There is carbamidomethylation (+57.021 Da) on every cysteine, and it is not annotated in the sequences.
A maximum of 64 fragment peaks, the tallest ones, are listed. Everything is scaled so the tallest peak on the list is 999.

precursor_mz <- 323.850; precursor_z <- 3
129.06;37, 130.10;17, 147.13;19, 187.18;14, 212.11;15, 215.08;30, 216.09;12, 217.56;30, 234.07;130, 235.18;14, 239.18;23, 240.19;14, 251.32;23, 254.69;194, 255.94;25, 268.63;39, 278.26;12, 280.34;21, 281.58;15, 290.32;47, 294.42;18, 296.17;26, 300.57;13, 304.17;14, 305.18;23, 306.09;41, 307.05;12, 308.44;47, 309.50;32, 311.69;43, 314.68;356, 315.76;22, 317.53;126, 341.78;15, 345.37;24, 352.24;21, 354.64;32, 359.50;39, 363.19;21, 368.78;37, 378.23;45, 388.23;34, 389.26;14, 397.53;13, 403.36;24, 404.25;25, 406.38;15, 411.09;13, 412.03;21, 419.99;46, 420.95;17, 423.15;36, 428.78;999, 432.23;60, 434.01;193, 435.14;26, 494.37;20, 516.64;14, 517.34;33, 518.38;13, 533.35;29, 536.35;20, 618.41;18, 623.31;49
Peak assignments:
* 234.07 = y2 +SK
* 363.19 = y3 +E
* 434.01 = y4 +A
* 217.56 = y4++
* 428.78 = y8++
* 215.08 = b2 +IT
* 352.24 = b3 +H
* 423.15 = b4 +A
* 536.35 = b5 +L
* 435.14 = y4 isotope
Suggested sequence: ITHALAESK
Certainty: secure, 99%
Molecular formula: C42H72N12O14
Bond coverage: 7 of 8
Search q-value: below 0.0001
Source protein: Aspartokinase (thrA, A0A0H3KCK0)
Protein's organism: Staphylococcus aureus

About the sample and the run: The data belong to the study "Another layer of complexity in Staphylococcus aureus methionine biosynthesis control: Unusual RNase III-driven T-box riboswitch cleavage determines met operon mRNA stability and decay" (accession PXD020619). The sample analysed here came from Staphylococcus aureus subsp. aureus str. Newman. The sample: strain: Newman; material: cells; medium: chemically defined medium without methionine; treatment: methionine addition after methionine deprivation; dose: 10 mM methionine; time: 240 min after methionine addition; method: Orbitrap Elite, label-free. Protease used: trypsin. MS/MS fragmentation: CID. Expect fragment mass errors of up to 0.5 m/z.